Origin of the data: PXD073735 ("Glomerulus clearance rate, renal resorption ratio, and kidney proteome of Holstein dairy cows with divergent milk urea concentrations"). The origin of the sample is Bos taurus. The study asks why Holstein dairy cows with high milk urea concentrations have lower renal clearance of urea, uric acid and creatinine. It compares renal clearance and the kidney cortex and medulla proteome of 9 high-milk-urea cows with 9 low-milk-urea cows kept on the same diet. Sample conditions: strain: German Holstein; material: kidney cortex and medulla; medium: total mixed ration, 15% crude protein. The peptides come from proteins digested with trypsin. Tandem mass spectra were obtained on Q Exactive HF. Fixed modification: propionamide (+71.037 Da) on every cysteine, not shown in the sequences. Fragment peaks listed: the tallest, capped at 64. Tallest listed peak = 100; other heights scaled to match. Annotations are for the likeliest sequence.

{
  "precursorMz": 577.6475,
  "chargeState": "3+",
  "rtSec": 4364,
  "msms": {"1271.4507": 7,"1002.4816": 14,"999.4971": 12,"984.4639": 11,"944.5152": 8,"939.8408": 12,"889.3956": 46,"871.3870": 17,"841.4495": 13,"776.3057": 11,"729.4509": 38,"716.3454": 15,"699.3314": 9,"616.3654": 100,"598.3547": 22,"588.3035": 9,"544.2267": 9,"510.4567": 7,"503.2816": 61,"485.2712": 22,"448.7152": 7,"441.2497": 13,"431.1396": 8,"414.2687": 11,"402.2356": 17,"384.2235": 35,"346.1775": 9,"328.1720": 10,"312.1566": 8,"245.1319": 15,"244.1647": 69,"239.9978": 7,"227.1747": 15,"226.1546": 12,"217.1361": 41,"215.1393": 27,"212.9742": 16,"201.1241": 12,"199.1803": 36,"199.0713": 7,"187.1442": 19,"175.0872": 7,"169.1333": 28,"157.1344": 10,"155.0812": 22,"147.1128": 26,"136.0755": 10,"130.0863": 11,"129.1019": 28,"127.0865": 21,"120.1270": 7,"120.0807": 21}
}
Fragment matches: {"147.1128": "y1 +K", "244.1647": "y2 +P", "402.2356": "y4 +GT", "503.2816": "y5 +T", "616.3654": "y6 +L", "729.4509": "y7 +I", "245.1319": "b2 +IM", "346.1775": "b3 +T", "588.3035": "b5 +LE", "889.3956": "b8 +EGD", "1002.4816": "b9 +I", "129.1019": "y1-H2O", "130.0863": "y1-NH3", "226.1546": "y2-H2O", "384.2235": "y4-H2O", "485.2712": "y5-H2O", "598.3547": "y6-H2O", "328.1720": "b3-H2O", "441.2497": "b4-H2O", "699.3314": "b6-H2O", "871.3870": "b8-H2O", "984.4639": "b9-H2O", "217.1361": "a2", "187.1442": "int(TL-CO)", "199.1803": "int(II-CO)", "215.1393": "int(TL)", "227.1747": "int(II)", "431.1396": "int(EEGD)"}
Best hit: IMTLEEGDIILTGTPK
How sure: 0.99
Molecular formula: C76H131N17O26S; Monoisotopic mass: 1729.9172 Da; Cleavages seen: 10 of 15; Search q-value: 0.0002; Protein's organism: Bos taurus; Observed mass: 1729.921 Da